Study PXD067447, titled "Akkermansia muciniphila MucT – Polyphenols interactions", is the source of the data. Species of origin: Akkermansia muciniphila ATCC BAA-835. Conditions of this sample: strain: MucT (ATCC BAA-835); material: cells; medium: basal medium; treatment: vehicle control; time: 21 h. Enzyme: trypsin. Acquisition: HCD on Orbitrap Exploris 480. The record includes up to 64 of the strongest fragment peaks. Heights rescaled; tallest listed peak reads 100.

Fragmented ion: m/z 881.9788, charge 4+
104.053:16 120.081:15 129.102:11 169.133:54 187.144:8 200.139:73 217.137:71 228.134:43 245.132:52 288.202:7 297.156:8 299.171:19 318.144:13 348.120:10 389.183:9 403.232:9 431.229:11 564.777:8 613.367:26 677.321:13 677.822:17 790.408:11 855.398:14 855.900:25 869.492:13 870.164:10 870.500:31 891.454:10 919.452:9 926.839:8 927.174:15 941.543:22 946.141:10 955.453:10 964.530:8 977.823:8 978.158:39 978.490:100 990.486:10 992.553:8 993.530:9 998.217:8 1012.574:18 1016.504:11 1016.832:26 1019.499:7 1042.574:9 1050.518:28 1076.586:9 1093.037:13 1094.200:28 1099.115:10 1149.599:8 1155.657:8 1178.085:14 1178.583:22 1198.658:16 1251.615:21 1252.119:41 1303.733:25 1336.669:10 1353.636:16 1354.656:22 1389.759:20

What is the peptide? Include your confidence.
NIASFTIGDPAQLLVNMKEKGVWAAGTVPVEIR (99%)

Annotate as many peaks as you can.
200.139: a2; 228.134: b2; 870.500: y8; 613.367: y5; 1303.733: y24++; 941.543: y9; 1389.759: y26++; 299.171: b3; 1012.574: y10; 104.053: imm(M); 1198.658: y11; 927.174: y26+++ iso1; 120.081: imm(F); 869.492: y24+++; 1016.504: b10; 891.454: a9; 1099.115: y20++; 919.452: b9; 1042.574: y19++; 389.183: int(MKE); 964.530: y27+++; 926.839: y26+++; 998.217: y28+++; 1155.657: y21++; 297.156: int(PAQ); 288.202: y2

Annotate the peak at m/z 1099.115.
For m/z 1099.115, the assignment is y20++: the last 20 residues (LVNMKEKGVWAAGTVPVEIR), charge 2+.